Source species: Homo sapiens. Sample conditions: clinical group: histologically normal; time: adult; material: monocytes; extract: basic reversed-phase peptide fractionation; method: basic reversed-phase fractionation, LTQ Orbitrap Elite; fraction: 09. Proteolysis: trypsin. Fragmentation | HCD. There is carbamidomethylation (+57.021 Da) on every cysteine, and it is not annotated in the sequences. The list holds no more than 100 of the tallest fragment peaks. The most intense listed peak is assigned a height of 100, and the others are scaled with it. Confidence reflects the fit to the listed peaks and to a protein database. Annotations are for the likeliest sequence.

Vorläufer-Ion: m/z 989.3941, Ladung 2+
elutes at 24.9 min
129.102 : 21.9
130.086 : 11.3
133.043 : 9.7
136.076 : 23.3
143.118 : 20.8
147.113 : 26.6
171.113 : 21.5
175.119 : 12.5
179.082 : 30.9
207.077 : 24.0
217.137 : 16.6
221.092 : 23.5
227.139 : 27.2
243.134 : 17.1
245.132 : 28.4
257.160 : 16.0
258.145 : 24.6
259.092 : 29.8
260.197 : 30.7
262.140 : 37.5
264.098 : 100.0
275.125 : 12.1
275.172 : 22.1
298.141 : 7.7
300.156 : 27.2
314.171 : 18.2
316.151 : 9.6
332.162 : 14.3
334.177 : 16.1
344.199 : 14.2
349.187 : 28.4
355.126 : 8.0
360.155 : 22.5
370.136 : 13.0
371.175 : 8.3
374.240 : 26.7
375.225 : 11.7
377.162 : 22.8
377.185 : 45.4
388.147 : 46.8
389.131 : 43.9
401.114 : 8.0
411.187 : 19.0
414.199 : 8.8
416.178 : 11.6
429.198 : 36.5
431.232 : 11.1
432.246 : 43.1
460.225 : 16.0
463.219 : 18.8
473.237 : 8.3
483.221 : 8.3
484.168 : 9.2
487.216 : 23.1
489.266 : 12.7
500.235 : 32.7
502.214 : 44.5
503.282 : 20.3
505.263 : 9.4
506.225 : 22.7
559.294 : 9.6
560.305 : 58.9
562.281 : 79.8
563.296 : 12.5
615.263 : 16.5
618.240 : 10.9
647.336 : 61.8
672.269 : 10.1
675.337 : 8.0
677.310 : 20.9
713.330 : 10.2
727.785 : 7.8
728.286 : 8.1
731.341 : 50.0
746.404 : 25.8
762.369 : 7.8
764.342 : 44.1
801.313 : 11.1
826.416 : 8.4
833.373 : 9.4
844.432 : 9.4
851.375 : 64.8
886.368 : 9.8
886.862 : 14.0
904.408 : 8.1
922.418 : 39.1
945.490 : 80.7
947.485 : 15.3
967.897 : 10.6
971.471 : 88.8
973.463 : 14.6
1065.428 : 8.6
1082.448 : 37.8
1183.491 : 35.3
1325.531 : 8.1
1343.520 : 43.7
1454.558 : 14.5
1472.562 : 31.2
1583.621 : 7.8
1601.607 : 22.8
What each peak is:
* 129.102 = y1-H2O
* 130.086 = y1-NH3
* 133.043 = imm(C(cam))
* 136.076 = imm(Y)
* 147.113 = y1
* 179.082 = a1
* 207.077 = b1
* 262.140 = y2
* 264.098 = b2
* 300.156 = internal-GLE
* 349.187 = a3
* 377.185 = b3
* 416.178 = internal-DGKD
* 429.198 = internal-GLEE
* 505.263 = y4
* 506.225 = b4
* 562.281 = y5
* 672.269 = y12++
* 677.310 = y6
* 727.785 = y13-H2O++
* 728.286 = y13-H2O++ isotope
* 764.342 = y7
* 801.313 = b14++
* 833.373 = y8-H2O
* 851.375 = y8
* 886.368 = y16++
* 904.408 = y9-H2O
* 922.418 = y9
* 1082.448 = y10
* 1183.491 = y11
* 1343.520 = y12
* 1454.558 = y13-H2O
* 1472.562 = y13
* 1583.621 = b14-H2O
* 1601.607 = b14
Top hit: (+43.01)-YGLEECTCASSDGKDDK
Certainty: confident
Elemental formula: C77H120N22O35S2 | Mass error: +0.4 ppm | Protein: Disintegrin and metalloproteinase domain-containing protein 10 (ADAM10, O14672)